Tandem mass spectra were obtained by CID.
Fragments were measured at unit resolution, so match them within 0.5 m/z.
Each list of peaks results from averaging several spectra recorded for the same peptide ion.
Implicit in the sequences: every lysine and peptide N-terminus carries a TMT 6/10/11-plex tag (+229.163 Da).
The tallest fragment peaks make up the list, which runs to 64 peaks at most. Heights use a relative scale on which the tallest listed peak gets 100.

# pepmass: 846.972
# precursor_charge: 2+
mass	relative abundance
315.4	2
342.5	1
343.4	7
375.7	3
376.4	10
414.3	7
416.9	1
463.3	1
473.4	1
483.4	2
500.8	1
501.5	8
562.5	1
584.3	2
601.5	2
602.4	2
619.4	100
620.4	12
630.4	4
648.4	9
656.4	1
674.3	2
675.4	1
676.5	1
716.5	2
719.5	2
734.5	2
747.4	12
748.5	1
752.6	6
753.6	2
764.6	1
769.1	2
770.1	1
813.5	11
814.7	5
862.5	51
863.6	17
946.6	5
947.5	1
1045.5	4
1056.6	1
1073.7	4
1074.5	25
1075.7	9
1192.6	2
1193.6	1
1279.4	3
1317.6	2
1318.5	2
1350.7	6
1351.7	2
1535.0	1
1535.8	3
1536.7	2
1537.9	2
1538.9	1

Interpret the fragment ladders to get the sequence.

Neutral precursor mass: 1691.929 Da, from m/z 846.972 at charge 2+.

The y-ion series, read from the C-terminus, with a start of 19.018 (water plus a proton):
y1 376.4: +357.4 = K(+229.16)
y3 619.4: +243.0 = a gap, perhaps D + Q, or E + N, or G + W, or R + S
y 946.6: +327.2 = a gap, not read here
y 1045.5: +98.9 = V
y 1192.6: +147.1 = F
y 1350.7: +158.1 = a gap, perhaps A + S, or G + T
Step from the final y ion to the whole peptide (MH+): 342.2 = L/I with the terminal +229.16

b series, N-terminal end first, starting from the mass of a proton (1.007):
b1 343.4: +342.4 = L/I with the terminal +229.16
b2 414.3: +70.9 = A
b3 501.5: +87.2 = S
b4 648.4: +146.9 = F
b5 747.4: +99.0 = V
b6 862.5: +115.1 = D
b8 1074.5: +212.0 = a gap, perhaps D + P, or L/I + V
Delta mass, final b ion to full peptide (MH+ minus water): 600.4 = a gap, not read here

The steps fix LASFVD(212.0 Da)(243.0 Da)K, where a mass stands for residues that they leave open. Read L as L or I.

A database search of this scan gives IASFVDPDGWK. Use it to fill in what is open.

- PD: calculated 212.080, observed 212.0
- GW: calculated 243.101, observed 243.0
Peptide mass: 1691.929 Da (calculated).

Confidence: 0.99
Assigned peaks: 376.4: y1, 619.4: y3, 946.6: y6, 1045.5: y7, 1192.6: y8, 1350.7: y10, 343.4: b1, 414.3: b2, 501.5: b3, 648.4: b4, 747.4: b5, 862.5: b6, 1074.5: b8, 602.4: y3-NH3, 813.5: y5-H2O, 483.4: b3-H2O, 630.4: b4-H2O, 1056.6: b8-H2O, 315.4: a1, 473.4: a3, 748.5: b5 M+1, 814.7: y5-H2O M+1, 863.6: b6 M+1, 947.5: y6 M+1, 1075.7: b8 M+1, 1193.6: y8 M+1, 1351.7: y10 M+1